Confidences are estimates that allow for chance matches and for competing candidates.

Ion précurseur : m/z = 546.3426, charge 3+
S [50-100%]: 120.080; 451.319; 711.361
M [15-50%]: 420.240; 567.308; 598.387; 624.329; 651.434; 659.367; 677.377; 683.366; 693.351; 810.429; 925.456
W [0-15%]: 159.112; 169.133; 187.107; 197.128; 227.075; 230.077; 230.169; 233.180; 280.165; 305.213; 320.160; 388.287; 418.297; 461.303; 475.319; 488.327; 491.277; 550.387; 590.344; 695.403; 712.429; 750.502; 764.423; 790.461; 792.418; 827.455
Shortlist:
  (tmtpro)-DAVSIPVTVK(tmtpro) (confidence 0.99)
Chemical formula: C62[13C]14H131N13[15N]4O21 | Theoretical neutral mass: 1636.0057 Da | Share of listed intensity explained: 35% | Order not shown by the fragments: none
Ion assignments:
305.21,intact tag
420.24,b1
451.32,y1
491.28,b2
550.39,y2
590.34,b3
651.43,y3
659.37,b4-H2O
677.38,b4
750.50,y4
790.46,b5

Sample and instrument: Proteins were proteolysed with trypsin. Recorded on Orbitrap Exploris 480. The software merged each recognised isotope cluster into one peak at charge 1.